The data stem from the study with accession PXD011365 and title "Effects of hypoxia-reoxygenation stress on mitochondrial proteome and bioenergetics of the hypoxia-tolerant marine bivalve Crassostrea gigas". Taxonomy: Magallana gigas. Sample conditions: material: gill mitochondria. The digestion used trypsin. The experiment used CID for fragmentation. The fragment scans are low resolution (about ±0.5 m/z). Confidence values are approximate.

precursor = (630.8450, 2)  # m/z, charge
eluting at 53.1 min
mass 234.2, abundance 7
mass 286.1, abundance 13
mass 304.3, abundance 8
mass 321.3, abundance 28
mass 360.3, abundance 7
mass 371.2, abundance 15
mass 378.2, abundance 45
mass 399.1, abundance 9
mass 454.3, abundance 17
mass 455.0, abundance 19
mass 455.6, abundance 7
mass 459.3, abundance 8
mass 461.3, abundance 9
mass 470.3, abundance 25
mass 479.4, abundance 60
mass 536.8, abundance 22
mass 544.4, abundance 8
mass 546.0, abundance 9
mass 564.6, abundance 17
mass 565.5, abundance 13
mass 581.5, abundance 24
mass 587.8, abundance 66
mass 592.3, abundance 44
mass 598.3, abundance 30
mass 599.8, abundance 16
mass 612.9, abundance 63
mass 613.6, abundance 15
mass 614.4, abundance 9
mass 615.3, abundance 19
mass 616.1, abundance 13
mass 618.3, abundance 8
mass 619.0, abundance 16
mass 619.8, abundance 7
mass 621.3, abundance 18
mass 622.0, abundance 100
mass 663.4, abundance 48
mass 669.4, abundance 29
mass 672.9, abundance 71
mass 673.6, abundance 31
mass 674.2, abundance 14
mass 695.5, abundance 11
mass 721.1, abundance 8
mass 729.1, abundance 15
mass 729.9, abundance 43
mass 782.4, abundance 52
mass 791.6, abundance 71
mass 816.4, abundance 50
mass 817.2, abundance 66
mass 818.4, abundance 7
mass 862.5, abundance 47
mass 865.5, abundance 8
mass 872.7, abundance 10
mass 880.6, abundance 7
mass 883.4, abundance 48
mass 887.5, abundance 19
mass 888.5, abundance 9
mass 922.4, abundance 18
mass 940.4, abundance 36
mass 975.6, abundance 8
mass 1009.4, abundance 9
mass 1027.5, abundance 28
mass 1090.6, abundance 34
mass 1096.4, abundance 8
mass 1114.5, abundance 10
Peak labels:
mz,ion
234.2,y2 +SK
321.3,y3 +S
378.2,y4 +G
479.4,y5 +T
592.3,y6 +L
663.4,y7 +A
791.6,y8 +Q
862.5,y9 +A
975.6,y10 +L
1090.6,y11 +D
546.0,y11^2
286.1,b3 +AVD
470.3,b5 +LA
598.3,b6 +Q
669.4,b7 +A
782.4,b8 +L
883.4,b9 +T
940.4,b10 +G
1027.5,b11 +S
1114.5,b12 +S
304.3,y3-NH3
360.3,y4-H2O
461.3,y5-H2O
865.5,b9-H2O
922.4,b10-H2O
371.2,a4
622.0,p-H2O^2
Possible identities:
* AVDLAQALTGSSK (0.99)
Explained intensity: 52%
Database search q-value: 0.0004
Protein: Aminomethyltransferase (A0A8W8M088)
Observed mass: 1259.675 Da
Order taken from the database: A1-V2